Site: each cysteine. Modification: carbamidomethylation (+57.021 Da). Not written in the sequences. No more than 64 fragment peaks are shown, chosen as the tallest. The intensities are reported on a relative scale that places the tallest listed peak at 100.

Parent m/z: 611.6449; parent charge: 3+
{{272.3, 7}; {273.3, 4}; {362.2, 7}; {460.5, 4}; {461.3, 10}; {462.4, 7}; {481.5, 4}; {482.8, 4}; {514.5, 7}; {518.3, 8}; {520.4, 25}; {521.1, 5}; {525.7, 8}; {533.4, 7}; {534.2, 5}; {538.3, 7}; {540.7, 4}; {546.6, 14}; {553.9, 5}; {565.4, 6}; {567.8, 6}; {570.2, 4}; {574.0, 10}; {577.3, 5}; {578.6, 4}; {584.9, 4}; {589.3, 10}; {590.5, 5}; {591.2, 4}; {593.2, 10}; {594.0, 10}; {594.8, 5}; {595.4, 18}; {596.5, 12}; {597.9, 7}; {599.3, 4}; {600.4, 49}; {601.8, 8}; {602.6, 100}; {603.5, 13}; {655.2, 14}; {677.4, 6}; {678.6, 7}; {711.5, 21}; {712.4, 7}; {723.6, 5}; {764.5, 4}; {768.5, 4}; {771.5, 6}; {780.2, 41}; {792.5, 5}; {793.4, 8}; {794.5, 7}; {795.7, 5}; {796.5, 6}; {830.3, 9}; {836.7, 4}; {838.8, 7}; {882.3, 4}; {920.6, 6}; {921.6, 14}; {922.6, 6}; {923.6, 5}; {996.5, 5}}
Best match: NCHLNENIDKGLLHR
Chance of being right: 99%
Mods: only the fixed ones
Molecular formula: C76H125N27O24S
Calculated mass: 1831.9111 Da
Mass error: +0.9 ppm
Share of listed intensity explained: 28%
Cleavages seen: 11 of 14
Protein match: Isopentenyl-diphosphate Delta-isomerase 1 (Idi1, P58044)
Location: 38-52
Species: Mus musculus
Observed mass: 1831.913 Da
Assignments:
y4: 538.3
y5: 595.4
y6: 723.6
y9++: 533.4
y10++: 597.9
y11++: 655.2
y12++: 711.5
y13++: 780.2
y14+++: 574.0
b7: 882.3
b14++: 830.3
b9-H2O++: 546.6
y4-H2O or y13+++: 520.4

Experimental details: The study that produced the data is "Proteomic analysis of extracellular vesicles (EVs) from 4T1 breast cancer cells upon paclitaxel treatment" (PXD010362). The sample analysed here came from Mus musculus. The study asks how chemotherapy changes the protein cargo of extracellular vesicles released by mouse 4T1 breast cancer cells. Cells were treated for 72 h with paclitaxel or its vehicle, cremophor, and EVs were isolated by ultracentrifugation for proteomics. Two acquisition batches each hold paired paclitaxel and vehicle samples. Instrument = LTQ Orbitrap Elite. The fragment scans are low resolution (about ±0.5 m/z).